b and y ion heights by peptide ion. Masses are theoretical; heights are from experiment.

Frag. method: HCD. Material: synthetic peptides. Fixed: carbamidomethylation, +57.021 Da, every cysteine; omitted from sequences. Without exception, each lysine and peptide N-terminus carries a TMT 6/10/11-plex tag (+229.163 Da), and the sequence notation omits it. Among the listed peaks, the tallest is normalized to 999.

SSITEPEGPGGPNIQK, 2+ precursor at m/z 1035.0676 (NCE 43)
317.202 430 b(1)
376.276 340 y(1)
404.234 999 b(2)
504.334 410 y(2)
517.318 579 b(3)
617.418 140 y(3)
618.366 440 b(4)
731.461 30 y(4)
747.409 450 b(5)
828.514 150 y(5)
844.461 50 b(6)
885.536 90 y(6)
942.557 70 y(7)
973.504 70 b(7)
1030.525 60 b(8)
1039.610 80 y(8)
1096.631 100 y(9)
1184.600 20 b(10)
1322.727 50 y(11)

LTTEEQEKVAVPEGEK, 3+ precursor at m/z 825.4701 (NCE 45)
343.254 519 b(1)
376.276 509 y(1)
444.302 280 b(2)
505.318 60 y(2)
545.350 170 b(3)
562.340 509 y(3)
674.392 400 b(4)
691.382 150 y(4)
709.401 370 b(8)²⁺
758.935 100 b(9)²⁺
788.435 999 y(5)
794.453 140 b(10)²⁺
803.435 320 b(5)
843.988 50 b(11)²⁺
887.504 110 y(6)
931.493 250 b(6)
958.541 110 y(7)
1057.609 50 y(8)
1060.536 220 b(7)
1417.794 90 b(8)

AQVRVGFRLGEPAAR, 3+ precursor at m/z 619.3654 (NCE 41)
175.119 999 y(1)
207.627 20 y(4)²⁺
246.156 80 y(2)
301.207 170 b(1)
317.193 30 y(3)
342.721 120 b(4)²⁺
414.246 949 y(4)
420.766 10 b(6)²⁺
429.266 310 b(2)
435.251 30 y(8)²⁺
494.301 30 b(7)²⁺
528.334 190 b(3)
537.296 20 y(10)²⁺
543.289 30 y(5)
572.351 70 b(8)²⁺
586.830 40 y(11)²⁺
600.310 230 y(6)
628.893 20 b(9)²⁺
657.404 50 b(10)²⁺
713.394 769 y(7)
714.415 270 y(13)²⁺
721.925 120 b(11)²⁺
770.451 60 b(12)²⁺
778.444 20 y(14)²⁺
805.970 80 b(13)²⁺
841.489 220 b(14)²⁺

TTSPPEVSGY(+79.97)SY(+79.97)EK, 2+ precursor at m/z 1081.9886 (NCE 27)
331.218 150 b(1)
376.276 210 y(1)
432.266 220 b(2)
505.318 60 y(2)
519.298 999 b(3)
822.844 170 y(11)²⁺
835.380 60 y(4)
842.446 120 b(6)
941.514 180 b(7)
1028.546 70 b(8)
1135.431 90 y(6)
1222.463 160 y(7)
1321.532 140 y(8)
1450.574 50 y(9)
1547.627 90 y(10)
1644.680 430 y(11)
1731.712 50 y(12)
1832.759 50 y(13)

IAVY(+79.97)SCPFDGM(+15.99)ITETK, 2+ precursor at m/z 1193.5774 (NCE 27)
343.254 659 b(1)
376.276 450 y(1)
414.291 529 b(2)
477.323 390 y(2)
513.360 380 b(3)
606.366 160 y(3)
707.414 340 y(4)
756.389 220 b(4)
820.498 130 y(5)
843.422 200 b(5)
1003.452 579 b(6)
1024.555 999 y(7)
1139.582 230 y(8)
1247.573 140 b(8)
1362.600 989 b(9)
1383.703 330 y(10)
1630.765 200 y(12)
1679.741 130 b(12)
1873.795 120 y(13)

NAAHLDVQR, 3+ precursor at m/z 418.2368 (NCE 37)
175.119 380 y(1)
303.178 90 y(2)
312.177 80 b(4)²⁺
344.213 260 b(1)
384.212 30 y(6)²⁺
402.246 420 y(3)
415.250 699 b(2)
426.232 120 b(6)²⁺
486.287 999 b(3)
517.273 370 y(4)
623.346 80 b(4)
630.357 350 y(5)
767.416 60 y(6)
838.453 20 y(7)

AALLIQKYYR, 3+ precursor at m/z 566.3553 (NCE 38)
175.119 989 y(1)
301.207 310 b(1)
338.182 90 y(2)
372.244 310 b(2)
429.755 40 y(4)²⁺
485.328 769 b(3)
493.785 80 y(5)²⁺
501.246 100 y(3)
550.327 140 y(6)²⁺
598.413 999 b(4)
598.910 819 b(7)²⁺
606.869 190 y(7)²⁺
663.411 150 y(8)²⁺
680.442 509 b(8)²⁺
698.929 340 y(9)²⁺
711.497 270 b(5)
761.974 450 b(9)²⁺
839.555 70 b(6)
858.503 60 y(4)
986.562 130 y(5)
1099.646 100 y(6)
1212.730 70 y(7)
1325.814 30 y(8)

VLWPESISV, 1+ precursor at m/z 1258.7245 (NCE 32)
205.118 20 y(2)
329.239 420 b(1)
442.323 999 b(2)
628.402 769 b(3)
631.330 130 y(6)
725.455 10 b(4)
817.409 50 y(7)
854.497 110 b(5)
941.529 140 b(6)
1054.613 60 b(7)
1141.646 30 b(8)

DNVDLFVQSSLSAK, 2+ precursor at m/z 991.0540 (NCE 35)
345.197 300 b(1)
376.276 699 y(1)
447.313 230 y(2)
459.240 190 b(2)
534.345 400 y(3)
558.308 260 b(3)
647.429 130 y(4)
673.335 999 b(4)
734.461 140 y(5)
786.419 460 b(5)
821.493 360 y(6)
933.488 549 b(6)
949.552 420 y(7)
1032.556 320 b(7)
1048.620 260 y(8)
1160.615 160 b(8)
1195.688 250 y(9)
1247.647 60 b(9)
1308.772 270 y(10)
1423.799 160 y(11)

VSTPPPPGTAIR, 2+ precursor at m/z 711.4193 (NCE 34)
175.119 22 y(1)
288.203 1 y(2)
329.239 56 b(1)
359.240 2 y(3)
416.271 39 b(2)
460.288 1 y(4)
517.309 90 y(5)
614.362 7 y(6)
711.415 999 y(7)
808.477 21 b(6)
905.520 100 y(9)
962.551 3 b(8)
1006.568 13 y(10)
1063.599 2 b(9)
1093.600 51 y(11)
1134.636 4 b(10)
1247.720 4 b(11)

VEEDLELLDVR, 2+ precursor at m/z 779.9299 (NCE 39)
175.119 280 y(1)
274.187 999 y(2)
329.239 100 b(1)
389.214 30 y(3)
458.281 90 b(2)
502.298 10 y(4)
587.324 60 b(3)
615.382 50 y(5)
702.351 370 b(4)
744.425 10 y(6)
815.435 130 b(5)
857.509 120 y(7)
944.477 290 b(6)
972.536 30 y(8)
1057.562 80 b(7)
1101.579 20 y(9)
1170.646 20 b(8)
1230.621 40 y(10)
1285.672 80 b(9)

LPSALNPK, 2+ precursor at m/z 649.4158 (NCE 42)
343.254 629 b(1)
376.276 180 y(1)
386.250 20 y(5)²⁺
440.307 20 b(2)
473.328 999 y(2)
478.292 10 y(7)²⁺
527.339 60 b(3)
587.371 190 y(3)
598.376 120 b(4)
700.456 70 y(4)
711.460 90 b(5)
771.493 40 y(5)
825.503 120 b(6)
858.525 50 y(6)
955.577 190 y(7)